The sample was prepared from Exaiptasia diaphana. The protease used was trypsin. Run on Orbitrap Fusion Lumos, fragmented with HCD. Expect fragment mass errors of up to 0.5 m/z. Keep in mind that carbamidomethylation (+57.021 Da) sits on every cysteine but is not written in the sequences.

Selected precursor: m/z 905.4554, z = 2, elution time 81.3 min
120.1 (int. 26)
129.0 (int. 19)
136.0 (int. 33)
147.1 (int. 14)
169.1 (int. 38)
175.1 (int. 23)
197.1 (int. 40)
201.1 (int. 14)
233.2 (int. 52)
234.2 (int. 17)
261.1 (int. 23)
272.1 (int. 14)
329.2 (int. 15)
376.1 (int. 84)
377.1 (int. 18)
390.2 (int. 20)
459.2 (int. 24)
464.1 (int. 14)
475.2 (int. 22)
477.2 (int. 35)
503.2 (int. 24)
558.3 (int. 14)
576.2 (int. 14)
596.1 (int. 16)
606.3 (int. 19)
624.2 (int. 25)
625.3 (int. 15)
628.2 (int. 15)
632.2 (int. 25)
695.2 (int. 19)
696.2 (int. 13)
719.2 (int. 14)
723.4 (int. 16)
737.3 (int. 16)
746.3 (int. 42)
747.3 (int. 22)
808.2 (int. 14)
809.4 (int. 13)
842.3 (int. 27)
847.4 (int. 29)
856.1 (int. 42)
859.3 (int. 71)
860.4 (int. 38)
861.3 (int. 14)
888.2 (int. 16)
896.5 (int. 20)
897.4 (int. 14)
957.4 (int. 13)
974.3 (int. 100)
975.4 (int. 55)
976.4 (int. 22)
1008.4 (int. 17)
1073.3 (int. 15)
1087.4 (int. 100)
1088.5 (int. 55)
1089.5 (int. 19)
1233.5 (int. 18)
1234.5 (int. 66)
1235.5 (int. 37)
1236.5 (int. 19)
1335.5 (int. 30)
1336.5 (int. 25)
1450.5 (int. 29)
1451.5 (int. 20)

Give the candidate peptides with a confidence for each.
VPYDTFLDLNEINTR (secure)

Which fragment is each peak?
{"175.1": "y1", "390.2": "y3", "503.2": "y4", "632.2": "y5", "746.3": "y6", "859.3": "y7", "974.3": "y8", "1087.4": "y9", "1234.5": "y10", "1335.5": "y11", "1450.5": "y12", "856.1": "y14++", "197.1": "b2", "576.2": "b5", "723.4": "b6", "842.3": "y7-NH3", "957.4": "y8-NH3", "558.3": "b5-H2O", "169.1": "a2", "695.2": "a6", "896.5": "precursor-H2O++", "120.1": "imm(F)", "136.0": "imm(Y)", "747.3": "y6 13C", "860.4": "y7 13C", "975.4": "y8 13C", "1088.5": "y9 13C", "1235.5": "y10 13C", "1336.5": "y11 13C", "1451.5": "y12 13C"}

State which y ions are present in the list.
y1, y3, y4, y5, y6, y7, y8, y9, y10, y11, y12 and y14.

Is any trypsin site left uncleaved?
None were missed.

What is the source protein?
Dystroglycan 1 (A0A913WY11), residues 1233 to 1247.